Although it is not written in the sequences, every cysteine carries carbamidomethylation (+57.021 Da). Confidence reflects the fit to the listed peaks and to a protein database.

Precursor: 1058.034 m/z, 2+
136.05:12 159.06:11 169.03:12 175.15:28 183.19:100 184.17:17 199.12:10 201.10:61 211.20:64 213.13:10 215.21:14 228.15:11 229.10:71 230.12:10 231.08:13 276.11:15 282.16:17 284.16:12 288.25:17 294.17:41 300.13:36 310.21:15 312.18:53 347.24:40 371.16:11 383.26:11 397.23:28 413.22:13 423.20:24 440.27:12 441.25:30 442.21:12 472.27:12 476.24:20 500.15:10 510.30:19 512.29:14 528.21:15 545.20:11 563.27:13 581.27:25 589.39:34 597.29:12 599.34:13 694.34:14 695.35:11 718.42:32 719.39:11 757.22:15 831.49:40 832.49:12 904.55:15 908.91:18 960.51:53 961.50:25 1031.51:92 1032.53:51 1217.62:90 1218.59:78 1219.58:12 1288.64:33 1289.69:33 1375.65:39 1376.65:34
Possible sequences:
- DLAPITESAWAEIELEATR: 99%
Modifications: none | Backbone bonds with an ion: 16 of 18 | Protein's organism: Mycolicibacterium smegmatis | Observed mass: 2114.053 Da | Stretches of unproven order: D1-L2, T6-E7
Fragment annotation:
136.05 12 unassigned
159.06 11 imm W
169.03 12 unassigned
175.15 28 y1+
183.19 100 unassigned
184.17 17 unassigned
199.12 10 unassigned
201.10 61 a2+
211.20 64 b2-H2O+
213.13 10 unassigned
215.21 14 unassigned
228.15 11 unassigned
229.10 71 b2+
230.12 10 unassigned
231.08 13 unassigned
276.11 15 y2+
282.16 17 b3-H2O+
284.16 12 unassigned
288.25 17 unassigned
294.17 41 unassigned
300.13 36 b3+
310.21 15 unassigned
312.18 53 unassigned
347.24 40 y3+
371.16 11 unassigned
383.26 11 unassigned
397.23 28 b4+
413.22 13 unassigned
423.20 24 unassigned
440.27 12 unassigned
441.25 30 unassigned
442.21 12 unassigned
472.27 12 unassigned
476.24 20 y4+
500.15 10 unassigned
510.30 19 b5+
512.29 14 unassigned
528.21 15 unassigned
545.20 11 unassigned
563.27 13 unassigned
581.27 25 unassigned
589.39 34 y5+
597.29 12 unassigned
599.34 13 unassigned
694.34 14 unassigned
695.35 11 unassigned
718.42 32 y6+
719.39 11 y6+ M+1
757.22 15 unassigned
831.49 40 y7+
832.49 12 y7+ M+1
904.55 15 unassigned
908.91 18 unassigned
960.51 53 y8+
961.50 25 y8+ M+1
1031.51 92 y9+
1032.53 51 y9+ M+1
1217.62 90 y10+
1218.59 78 y10+ M+1
1219.58 12 unassigned
1288.64 33 y11+
1289.69 33 y11+ M+1
1375.65 39 y12+
1376.65 34 y12+ M+1

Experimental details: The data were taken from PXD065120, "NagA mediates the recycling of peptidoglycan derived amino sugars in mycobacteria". The sample was prepared from Mycolicibacterium smegmatis. The sample: material: whole cells; medium: Middlebrook 7H9; time: mid-exponential phase (OD600 0.8); genotype: nagA deletion mutant. Proteins were proteolysed with trypsin. Recorded on Orbitrap Fusion. Fragment tolerance: 0.5 m/z.